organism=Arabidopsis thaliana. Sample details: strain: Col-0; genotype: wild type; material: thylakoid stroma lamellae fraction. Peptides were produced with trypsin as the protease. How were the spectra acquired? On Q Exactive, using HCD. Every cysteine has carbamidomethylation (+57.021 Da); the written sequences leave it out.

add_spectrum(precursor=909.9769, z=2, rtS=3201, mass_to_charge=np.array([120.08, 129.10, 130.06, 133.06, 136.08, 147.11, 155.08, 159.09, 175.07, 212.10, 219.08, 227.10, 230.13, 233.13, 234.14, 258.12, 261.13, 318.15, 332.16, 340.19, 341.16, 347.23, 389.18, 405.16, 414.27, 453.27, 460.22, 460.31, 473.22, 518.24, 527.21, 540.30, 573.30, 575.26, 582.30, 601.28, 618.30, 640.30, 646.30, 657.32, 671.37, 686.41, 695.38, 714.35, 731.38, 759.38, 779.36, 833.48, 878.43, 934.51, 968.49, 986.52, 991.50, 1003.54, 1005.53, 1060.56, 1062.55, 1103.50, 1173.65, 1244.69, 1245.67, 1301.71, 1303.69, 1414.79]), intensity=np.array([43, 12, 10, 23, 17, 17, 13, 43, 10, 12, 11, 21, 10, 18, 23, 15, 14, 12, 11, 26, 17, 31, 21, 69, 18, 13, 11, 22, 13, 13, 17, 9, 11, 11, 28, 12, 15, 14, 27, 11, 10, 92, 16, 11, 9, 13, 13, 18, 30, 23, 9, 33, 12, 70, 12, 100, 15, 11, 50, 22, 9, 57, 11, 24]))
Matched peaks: y1 +K = 147.11, y11 = 1173.65, y12 +A = 1244.69, y13 +G = 1301.71, y14 +L = 1414.79, b2 +WA = 258.12, b3 +M(+15.99) = 405.16, b4 +L = 518.24, b5 +G = 575.26, b6 +A = 646.30, y1-H2O = 129.10, b3-CH4SO = 341.16, b6-CH4SO = 582.30, a2 = 230.13, a6 = 618.30, int. M(+15.99)LG = 318.15, int. AM(+15.99)L = 332.16, int. IPE = 340.19, int. AM(+15.99)LG = 389.18, int. IIPE = 453.27, immonium F = 120.08, immonium W = 159.09
Best match: WAM(+15.99)LGAAGFIIPEALN(+0.98)K
Certainty: 0.50
Neutral mass: 1817.939 Da